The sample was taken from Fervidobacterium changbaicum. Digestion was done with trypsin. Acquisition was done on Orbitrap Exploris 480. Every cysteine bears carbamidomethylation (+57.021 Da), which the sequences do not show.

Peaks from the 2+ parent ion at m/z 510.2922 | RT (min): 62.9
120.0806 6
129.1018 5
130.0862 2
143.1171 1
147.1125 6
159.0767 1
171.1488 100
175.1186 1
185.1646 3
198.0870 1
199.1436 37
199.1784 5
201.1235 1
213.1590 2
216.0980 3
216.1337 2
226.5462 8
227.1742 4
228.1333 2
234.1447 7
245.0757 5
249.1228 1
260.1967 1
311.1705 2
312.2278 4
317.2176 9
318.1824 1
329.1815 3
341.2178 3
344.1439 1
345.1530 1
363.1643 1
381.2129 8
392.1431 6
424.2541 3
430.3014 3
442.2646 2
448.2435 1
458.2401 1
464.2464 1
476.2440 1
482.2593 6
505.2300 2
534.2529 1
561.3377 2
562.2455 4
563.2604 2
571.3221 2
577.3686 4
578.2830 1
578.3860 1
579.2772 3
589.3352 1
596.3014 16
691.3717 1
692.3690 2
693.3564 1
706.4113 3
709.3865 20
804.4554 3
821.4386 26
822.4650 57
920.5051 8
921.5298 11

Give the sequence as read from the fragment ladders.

Precursor m/z = 510.2922, charge = 2+, neutral mass = 1018.570 Da.

y ions: C-terminus first, starting mass water plus a proton (19.018):
y1 147.1125: +128.0947 = K
y2 260.1967: +113.0842 = L/I
y3 317.2176: +57.0209 = G
y4 430.3014: +113.0838 = L/I
y5 577.3686: +147.0672 = F
y6 706.4113: +129.0427 = E
y7 821.4386: +115.0273 = D
y8 920.5051: +99.0665 = V
Delta (MH+ - last y): 99.07 = V

Peptide match VVDEFIGIK; calc. mass 1018.570 Da. The mass differences alone cannot distinguish L from I.

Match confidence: 99%
Ions assigned: 147.1125 -> y_1, 260.1967 -> y_2, 317.2176 -> y_3, 430.3014 -> y_4, 577.3686 -> y_5, 706.4113 -> y_6, 821.4386 -> y_7, 920.5051 -> y_8, 199.1436 -> b_2, 129.1018 -> y_1-H2O, 130.0862 -> y_1-NH3, 171.1488 -> a_2, 245.0757 -> int(DE), 318.1824 -> int(FIG), 344.1439 -> int(VDE), 392.1431 -> int(DEF), 505.2300 -> int(DEFI), 120.0806 -> imm. F